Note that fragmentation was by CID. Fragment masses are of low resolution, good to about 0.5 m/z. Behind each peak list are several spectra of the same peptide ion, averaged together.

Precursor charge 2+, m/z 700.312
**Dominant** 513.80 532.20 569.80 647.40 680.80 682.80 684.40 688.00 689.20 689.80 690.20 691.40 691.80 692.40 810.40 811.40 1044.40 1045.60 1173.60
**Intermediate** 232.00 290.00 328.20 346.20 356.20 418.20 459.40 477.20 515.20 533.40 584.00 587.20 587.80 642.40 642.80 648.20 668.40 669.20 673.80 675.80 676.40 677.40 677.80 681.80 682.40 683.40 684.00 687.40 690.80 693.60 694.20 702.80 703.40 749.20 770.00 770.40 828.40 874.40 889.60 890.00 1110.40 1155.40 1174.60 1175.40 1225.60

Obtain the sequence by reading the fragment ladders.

The precursor, m/z 700.312 with charge state 2+, has neutral mass 1398.609 Da.

y-ion series, C-terminus onward, starting at 19.018 (water plus a proton):
y2 290.00: +270.98 = possibly D + R (order not shown)
y3 418.20: +128.20 = K/Q
y4 532.20: +114.00 = N
y5 647.40: +115.20 = D
y6 810.40: +163.00 = Y
y? 1044.40: +234.00 = residues left unassigned
y? 1173.60: +129.20 = E
Beyond the last y ion, up to the whole peptide (MH+): 226.02 = possibly E + P, or L/I + L/I (order not shown)

b ions: N-terminus first, starting mass one proton (1.007):
b? 356.20: +355.19 = residues left unassigned
b? 1110.40: +754.20 = residues left unassigned
b? 1225.60: +115.20 = D
What remains between the final b ion and the whole peptide (MH+, less water)? 156.01 = R

These singly charged ions give only part of the sequence: [226.02]E[234.00]YDN(K/Q)DR.

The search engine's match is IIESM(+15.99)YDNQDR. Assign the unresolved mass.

- II: calculated 226.168, observed 226.02
- SM(+15.99): calculated 234.067, observed 234.00
Whole peptide: calculated 1398.609 Da, measured 1398.609.

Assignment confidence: firm
Assignments:
290.00 y2
418.20 y3
532.20 y4
647.40 y5
810.40 y6
1044.40 y8
1173.60 y9
587.20 y9++
356.20 b3
1110.40 b9
1225.60 b10
515.20 y4-NH3
1155.40 y9-H2O
328.20 a3
691.40 prec-H2O++
811.40 y6 13C
1045.60 y8 13C
1174.60 y9 13C